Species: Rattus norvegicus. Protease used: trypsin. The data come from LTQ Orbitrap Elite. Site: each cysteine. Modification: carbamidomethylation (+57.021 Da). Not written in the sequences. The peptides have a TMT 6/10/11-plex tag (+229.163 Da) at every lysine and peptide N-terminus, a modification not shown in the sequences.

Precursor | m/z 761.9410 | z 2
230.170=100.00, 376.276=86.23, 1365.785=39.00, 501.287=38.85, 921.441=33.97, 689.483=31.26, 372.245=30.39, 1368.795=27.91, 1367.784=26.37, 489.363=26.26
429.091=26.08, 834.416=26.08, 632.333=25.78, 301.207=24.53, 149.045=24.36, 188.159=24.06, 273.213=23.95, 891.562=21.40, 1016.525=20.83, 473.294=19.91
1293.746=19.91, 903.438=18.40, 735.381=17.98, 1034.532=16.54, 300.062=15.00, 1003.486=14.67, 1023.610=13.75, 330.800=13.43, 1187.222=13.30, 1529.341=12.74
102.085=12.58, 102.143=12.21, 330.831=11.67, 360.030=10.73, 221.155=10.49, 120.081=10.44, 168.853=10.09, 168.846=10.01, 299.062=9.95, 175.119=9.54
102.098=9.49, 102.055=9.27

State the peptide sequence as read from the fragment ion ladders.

The precursor at m/z 761.9410, charge 2+, has a neutral mass of 1521.867 Da.

The y ladder begins at 19.018 (water plus a proton) and is read from the C-terminus:
y1 376.276: +357.258 = K(+229.16)
y2 489.363: +113.087 = L/I
y4 689.483: +200.120 = a gap, perhaps L/I + S, or T + V
y6 891.562: +202.079 = a gap, perhaps A + M, or T + T
From the final y ion to the full peptide (MH+): 631.31 = a gap (residues unknown)

b series, N-terminal residue first, counted from a proton (1.007):
b1 301.207: +300.200 = A with the terminal +229.16
b2 372.245: +71.038 = A
b3 501.287: +129.042 = E
b4 632.333: +131.046 = M
b6 834.416: +202.083 = a gap, perhaps A + M, or T + T
b7 921.441: +87.025 = S
b8 1034.532: +113.091 = L/I
The last b ion falls 470.33 short of MH+ minus water, which corresponds to a gap, perhaps K(+229.16) + L/I

Result: AAEM<gap 202.083>SLLK, incomplete where a mass is shown. Mass does not tell L from I, so L stands for either.

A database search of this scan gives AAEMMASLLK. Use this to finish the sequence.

202.083 Da is MA, whose residues add up to 202.078.
Whole peptide: calculated 1521.866 Da, measured 1521.867.

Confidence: near certain
Interpreted peaks:
376.276 → y1
489.363 → y2
689.483 → y4
891.562 → y6
301.207 → b1
372.245 → b2
501.287 → b3
632.333 → b4
834.416 → b6
921.441 → b7
1034.532 → b8
903.438 → b7-H2O
1016.525 → b8-H2O
273.213 → a1
473.294 → a3
102.055 → imm(E)
230.170 → whole tag